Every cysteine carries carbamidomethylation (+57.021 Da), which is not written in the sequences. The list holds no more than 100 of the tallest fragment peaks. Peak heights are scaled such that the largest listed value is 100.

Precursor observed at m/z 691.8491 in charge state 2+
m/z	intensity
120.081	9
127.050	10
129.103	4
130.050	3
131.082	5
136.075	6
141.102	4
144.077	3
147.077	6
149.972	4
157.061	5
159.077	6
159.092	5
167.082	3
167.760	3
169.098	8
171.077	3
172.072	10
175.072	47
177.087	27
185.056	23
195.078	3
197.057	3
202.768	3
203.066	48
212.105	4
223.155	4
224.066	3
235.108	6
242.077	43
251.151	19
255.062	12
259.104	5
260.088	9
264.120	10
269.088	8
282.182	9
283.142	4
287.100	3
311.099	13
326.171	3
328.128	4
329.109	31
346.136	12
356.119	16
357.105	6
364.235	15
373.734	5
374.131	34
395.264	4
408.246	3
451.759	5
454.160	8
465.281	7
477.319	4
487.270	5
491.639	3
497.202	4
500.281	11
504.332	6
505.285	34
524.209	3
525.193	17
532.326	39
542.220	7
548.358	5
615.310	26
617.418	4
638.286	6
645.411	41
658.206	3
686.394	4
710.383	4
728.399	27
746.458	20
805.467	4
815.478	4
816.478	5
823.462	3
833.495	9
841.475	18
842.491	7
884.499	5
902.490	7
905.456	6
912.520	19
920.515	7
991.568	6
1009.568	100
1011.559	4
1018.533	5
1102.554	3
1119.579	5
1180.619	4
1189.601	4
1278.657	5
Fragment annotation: 177.087: y2 | 264.120: y3 | 615.310: y6 | 728.399: y7 | 841.475: y8 | 912.520: y9 | 1009.568: y10 | 505.285: y10++ | 203.066: b2 | 260.088: b3 | 374.131: b4 | 542.220: b6 | 905.456: b9 | 1018.533: b10 | 1119.579: b11 | 159.077: y2-H2O | 710.383: y7-H2O | 823.462: y8-H2O | 991.568: y10-H2O | 185.056: b2-H2O | 242.077: b3-H2O | 356.119: b4-H2O | 357.105: b4-NH3 | 454.160: b5-NH3 | 524.209: b6-H2O | 525.193: b6-NH3 | 638.286: b7-NH3 | 1102.554: b11-NH3 | 175.072: a2 | 346.136: a4 | 141.102: internal PA-CO | 144.077: internal GN-CO | 169.098: internal PA | 172.072: internal GN | 212.105: internal NP | 223.155: internal LH-CO | 251.151: internal LH | 259.104: internal SGN | 282.182: internal PAI | 283.142: internal NPA | 364.235: internal ILH | 395.264: internal PAIL | 465.281: internal LHIT | 477.319: internal ILHI | 532.326: internal PAILH | 645.411: internal PAILHI
Sequence: DSGNPAILHITSSA
Match confidence: 0.99
Competing matches: none
Mods: none; Error: -0.1 ppm; Intensity explained: 71%; Bond coverage: 11 of 13; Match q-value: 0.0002; Source protein: DNA, SC111 (AO090701000844, Q2U7G8); Position in protein: 168-181; Taxon: Aspergillus oryzae; Neutral mass: 1381.684 Da; Order not shown by the fragments: D1-S2, S13-A14

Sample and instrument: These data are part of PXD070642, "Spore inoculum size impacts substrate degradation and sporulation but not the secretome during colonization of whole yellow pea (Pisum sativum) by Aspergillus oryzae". Species listed for the study: Lathyrus oleraceus and Aspergillus oryzae RIB40. The sample: material: aqueous extract of colonized pea; time: 7 days; medium: whole yellow pea (solid-state fermentation). Digestion was done with trypsin. The experiment used Orbitrap Exploris 480 as its mass spectrometer.